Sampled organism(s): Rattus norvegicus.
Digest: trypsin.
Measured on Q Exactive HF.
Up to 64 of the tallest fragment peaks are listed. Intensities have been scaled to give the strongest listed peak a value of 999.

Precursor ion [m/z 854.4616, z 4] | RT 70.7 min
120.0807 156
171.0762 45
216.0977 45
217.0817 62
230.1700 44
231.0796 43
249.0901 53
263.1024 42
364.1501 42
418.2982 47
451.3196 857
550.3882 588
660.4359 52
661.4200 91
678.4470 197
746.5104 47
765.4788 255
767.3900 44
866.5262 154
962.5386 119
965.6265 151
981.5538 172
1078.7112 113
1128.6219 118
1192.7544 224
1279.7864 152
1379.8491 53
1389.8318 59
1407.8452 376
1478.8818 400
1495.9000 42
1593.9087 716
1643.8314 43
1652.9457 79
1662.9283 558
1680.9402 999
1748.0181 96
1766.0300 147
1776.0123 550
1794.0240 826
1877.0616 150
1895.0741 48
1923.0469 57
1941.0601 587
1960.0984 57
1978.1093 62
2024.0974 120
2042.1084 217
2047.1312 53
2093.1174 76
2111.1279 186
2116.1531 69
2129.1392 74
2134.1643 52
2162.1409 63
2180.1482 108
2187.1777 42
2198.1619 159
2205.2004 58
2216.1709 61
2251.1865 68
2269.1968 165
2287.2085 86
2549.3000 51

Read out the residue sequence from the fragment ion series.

The precursor appears at m/z 854.4616 with charge 4+; its neutral mass is 3413.817 Da.

y series, C-terminal end first, starting from the mass of water plus a proton (19.018):
y1 451.3196: +432.3018 = K(+304.21)
y2 550.3882: +99.0686 = V
y3 678.4470: +128.0588 = Q
y4 765.4788: +87.0318 = S
y5 866.5262: +101.0474 = T
y6 981.5538: +115.0276 = D
y7 1128.6219: +147.0681 = F
Delta mass, final y ion to intact peptide (MH+): 2286.20 = a gap that this step does not resolve

b series, N-terminal residue first, counted from a proton (1.007):
b1 418.2982: +417.2909 = L/I with the terminal +304.21
b3 965.6265: +547.3283 = possibly D + K(+304.21) (order not shown)
b4 1078.7112: +113.0847 = L/I
b5 1192.7544: +114.0432 = N
b6 1279.7864: +87.0320 = S
b7 1407.8452: +128.0588 = Q
b8 1478.8818: +71.0366 = A
b9 1593.9087: +115.0269 = D
b10 1680.9402: +87.0315 = S
b11 1794.0240: +113.0838 = L/I
b12 1941.0601: +147.0361 = M(+15.99)
b13 2042.1084: +101.0483 = T
b14 2129.1392: +87.0308 = S
b15 2216.1709: +87.0317 = S
b16 2287.2085: +71.0376 = A
b18 2549.3000: +262.0915 = possibly D + F, or M + M (order not shown)

So far the sequence reads [TMTpro]-L<547.3283>LNSQADSLM[Oxidation]TSSAFDTSQVK[TMTpro], with masses in place of the unread parts. L stands for leucine or isoleucine, which have the same mass.

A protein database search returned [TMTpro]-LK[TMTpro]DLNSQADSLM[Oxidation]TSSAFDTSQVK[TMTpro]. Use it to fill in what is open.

The gap of 547.3283 is K[TMTpro]D, calculated 547.329.
The peptide's calculated mass is 3413.817 Da.

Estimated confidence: confident, 99%
Matched peaks:
120.08: immonium F
216.10: internal-SQ
217.08: internal-DT
231.08: internal-M[Oxidation]T-H2O
249.09: internal-M[Oxidation]T
263.10: internal-FD
364.15: internal-FDT
418.30: b(1)
451.32: y(1)
550.39: y(2)
660.44: y(3)-H2O
661.42: y(3)-NH3
678.45: y(3)
765.48: y(4)
866.53: y(5)
965.63: b(3)
981.55: y(6)
1078.71: b(4)
1128.62: y(7)
1192.75: b(5)
1279.79: b(6)
1379.85: a(7)
1389.83: b(7)-H2O
1407.85: b(7)
1478.88: b(8)
1593.91: b(9)
1652.95: a(10)
1662.93: b(10)-H2O
1680.94: b(10)
1766.03: a(11)
1776.01: b(11)-H2O
1794.02: b(11)
1877.06: b(12)-CH4SO
1923.05: b(12)-H2O
1941.06: b(12)
1978.11: b(13)-CH4SO
2024.10: b(13)-H2O
2042.11: b(13)
2111.13: b(14)-H2O
2129.14: b(14)
2198.16: b(15)-H2O
2216.17: b(15)
2269.20: b(16)-H2O
2287.21: b(16)
2549.30: b(18)